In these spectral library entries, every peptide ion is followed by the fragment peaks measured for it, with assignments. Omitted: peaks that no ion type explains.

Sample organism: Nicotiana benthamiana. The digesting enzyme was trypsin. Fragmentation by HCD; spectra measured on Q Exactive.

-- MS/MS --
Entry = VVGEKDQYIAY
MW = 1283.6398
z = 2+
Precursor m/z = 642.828
       idx        质荷比     相对强度 %         归属
         1     157.13          5 internal IA-28
         2     171.15         71         a2
         3     182.08         92         y1
         4     185.13          8 internal IA
         5     187.07          4 internal GE
         6     199.14         33         b2
         7     244.09          5 internal DQ
         8     253.12         68         y2
         9     256.16          4         b3
        10     385.21          5         b4
        11     407.15         10 internal DQY
        12     430.19          5 internal GEKD
        13     460.23          7      b8^2+
        14     520.24          5 internal DQYI
        15     535.25          7 internal KDQY
        16     610.32          4      b6-18
        17     628.33          6         b6
        18     657.32          4         y5
        19     756.39         33         b7
        20     891.45         11         a8
        21     901.44          8      b8-18
        22     902.43          8      b8-17
        23     919.45        100         b8
        24    1014.52          3      b9-18
        25    1015.51          4      b9-17
        26    1032.53         22         b9
        27    1086.51         15         y9
        28    1103.57          6        b10
Reliability: firm, 99%